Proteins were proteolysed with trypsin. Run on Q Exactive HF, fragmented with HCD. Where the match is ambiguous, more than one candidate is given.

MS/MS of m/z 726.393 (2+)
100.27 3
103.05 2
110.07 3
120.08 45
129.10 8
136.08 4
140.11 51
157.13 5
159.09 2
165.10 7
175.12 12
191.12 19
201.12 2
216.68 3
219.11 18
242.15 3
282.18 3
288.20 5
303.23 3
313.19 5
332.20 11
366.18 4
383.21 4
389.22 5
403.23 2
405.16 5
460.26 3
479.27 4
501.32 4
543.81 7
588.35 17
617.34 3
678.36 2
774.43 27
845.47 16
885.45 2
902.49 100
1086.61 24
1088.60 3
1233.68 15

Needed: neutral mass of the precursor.
Neutral mass: 1450.771 Da; formula: (m/z − 1.00728) × 2.

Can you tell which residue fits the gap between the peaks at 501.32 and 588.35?
Here the gap is 87.03, a match for serine (S) with its residue mass of 87.03.

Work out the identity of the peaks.
120.08 (imm F), 159.09 (imm W), 175.12 (y1), 191.12 (a2), 219.11 (b2), 242.15 (internal K(prop)G), 288.20 (y2), 313.19 (internal K(prop)GA), 332.20 (internal FK(prop)), 366.18 (b3), 389.22 (internal FK(prop)G), 460.26 (internal FK(prop)GA), 479.27 (internal FFK(prop)), 501.32 (y4), 543.81 (y9^2), 588.35 (y5), 617.34 (y10^2), 678.36 (b6), 774.43 (y6), 845.47 (y7), 885.45 (y8-NH3), 902.49 (y8), 1086.61 (y9), 1233.68 (y10)

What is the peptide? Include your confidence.
AFFK(prop)GAWSNVLR, probability 0.90